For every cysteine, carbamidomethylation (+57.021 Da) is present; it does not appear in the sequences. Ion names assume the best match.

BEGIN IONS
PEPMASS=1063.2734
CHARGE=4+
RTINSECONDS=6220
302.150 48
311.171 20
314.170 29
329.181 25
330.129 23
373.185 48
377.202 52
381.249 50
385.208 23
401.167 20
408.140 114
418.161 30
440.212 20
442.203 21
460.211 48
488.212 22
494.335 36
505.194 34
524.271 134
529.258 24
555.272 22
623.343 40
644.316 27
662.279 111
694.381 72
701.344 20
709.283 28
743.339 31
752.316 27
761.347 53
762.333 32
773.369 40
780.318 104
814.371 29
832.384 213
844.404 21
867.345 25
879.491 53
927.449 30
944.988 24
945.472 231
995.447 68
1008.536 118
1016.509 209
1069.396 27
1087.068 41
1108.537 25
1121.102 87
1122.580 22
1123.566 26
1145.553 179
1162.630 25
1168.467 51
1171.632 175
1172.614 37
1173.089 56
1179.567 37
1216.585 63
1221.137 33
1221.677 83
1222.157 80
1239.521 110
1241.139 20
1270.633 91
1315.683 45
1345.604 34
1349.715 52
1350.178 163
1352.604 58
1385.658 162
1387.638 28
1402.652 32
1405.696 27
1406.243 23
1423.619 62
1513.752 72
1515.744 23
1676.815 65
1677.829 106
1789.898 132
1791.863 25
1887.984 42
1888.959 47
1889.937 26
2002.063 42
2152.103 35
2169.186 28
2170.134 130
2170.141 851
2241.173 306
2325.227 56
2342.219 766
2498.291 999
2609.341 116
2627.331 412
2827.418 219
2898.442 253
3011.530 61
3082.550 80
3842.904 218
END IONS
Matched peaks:
377.202 y3
524.271 y4
623.343 y5
694.381 y6
879.491 y8
1008.536 y9
1123.566 y10
1270.633 y11
1385.658 y12
1513.752 y13
1676.815 y14
1789.898 y15
1888.959 y16
944.988 y16 2+
2002.063 y17
2170.141 y19
2241.173 y20
1121.102 y20 2+
2342.219 y21
1171.632 y21 2+
1221.137 y22 2+
2498.291 y23
2627.331 y24
1349.715 y25 2+
2827.418 y26
2898.442 y27
3011.530 y28
3082.550 y29
3842.904 y37
408.140 b3
505.194 b4
709.283 b6
780.318 b7
867.345 b8
1069.396 b10
1168.467 b11
1239.521 b12
1352.604 b13
1423.619 b14
2152.103 y19-H2O
2325.227 y21-NH3
1162.630 y21-H2O 2+
1241.139 y23-NH3 2+
2609.341 y24-H2O
1405.696 y26-NH3 2+
302.150 PFG internal
314.170 LAE internal
329.181 GVTA internal
330.129 EAE internal
373.185 PFGA internal
381.249 PAIV internal
385.208 ALAE internal
401.167 AEAE internal
494.335 PAIVL internal
1677.829 y14 iso1
Sequence: DEYPFGASSDVALAEAEGVTAPAIVLYKDFDEGKAVFTEK
Confidence in the match: 99%
Modified residues: none
Elemental formula: C193H289N43O65
Calculated mass: 4249.0631 Da
Matched intensity: 73%
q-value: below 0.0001
Protein: Protein disulfide-isomerase (SMACR_00384, A0A8S8ZR77)
Residues: 173-212
Observed mass: 4249.064 Da

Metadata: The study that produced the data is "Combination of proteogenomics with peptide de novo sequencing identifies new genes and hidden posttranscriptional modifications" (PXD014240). Sample species: Sordaria macrospora. Recorded for this sample: strain: R19027 (wild type); genotype: wild type; genome: PRJNA391581; material: mycelium; time: 7 days; medium: BMM liquid medium; method: trypsin digestion, pH 8. Protease: trypsin.